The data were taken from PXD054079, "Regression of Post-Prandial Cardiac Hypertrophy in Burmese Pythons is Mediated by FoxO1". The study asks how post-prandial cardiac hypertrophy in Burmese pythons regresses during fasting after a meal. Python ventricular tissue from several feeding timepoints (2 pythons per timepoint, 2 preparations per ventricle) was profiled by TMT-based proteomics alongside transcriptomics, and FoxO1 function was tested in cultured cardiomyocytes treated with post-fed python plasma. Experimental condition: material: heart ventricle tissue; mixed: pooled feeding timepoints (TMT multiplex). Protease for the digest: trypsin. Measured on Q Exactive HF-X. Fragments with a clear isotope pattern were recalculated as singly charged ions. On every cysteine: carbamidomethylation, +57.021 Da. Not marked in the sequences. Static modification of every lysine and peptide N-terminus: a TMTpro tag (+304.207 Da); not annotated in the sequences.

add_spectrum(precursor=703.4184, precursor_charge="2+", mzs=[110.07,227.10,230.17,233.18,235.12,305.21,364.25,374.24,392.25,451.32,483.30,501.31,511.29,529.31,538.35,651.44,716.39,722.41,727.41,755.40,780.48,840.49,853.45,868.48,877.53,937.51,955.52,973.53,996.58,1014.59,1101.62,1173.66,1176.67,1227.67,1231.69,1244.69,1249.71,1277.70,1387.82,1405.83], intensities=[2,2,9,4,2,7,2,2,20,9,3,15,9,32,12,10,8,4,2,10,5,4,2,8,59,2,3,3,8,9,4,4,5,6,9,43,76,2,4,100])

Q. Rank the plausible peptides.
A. SHPELSK 99%

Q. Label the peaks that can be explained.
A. [(451.32, "y1"), (538.35, "y2"), (651.44, "y3"), (780.48, "y4"), (877.53, "y5"), (1014.59, "y6"), (392.25, "b1"), (529.31, "b2"), (755.40, "b4"), (868.48, "b5"), (955.52, "b6"), (996.58, "y6-H2O"), (511.29, "b2-H2O"), (937.51, "b6-H2O"), (364.25, "a1"), (501.31, "a2"), (727.41, "a4"), (840.49, "a5"), (1405.83, "precursor"), (227.10, "internal PE"), (235.12, "internal HP"), (110.07, "imm H"), (305.21, "tag ion")]

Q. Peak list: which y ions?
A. y1, y2, y3, y4, y5 and y6.

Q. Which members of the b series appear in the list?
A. b1, b2, b4, b5 and b6.

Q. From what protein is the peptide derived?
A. Alpha-fetoprotein-like (LOC103063227, A0A9F5IVF7), residues 296 to 302.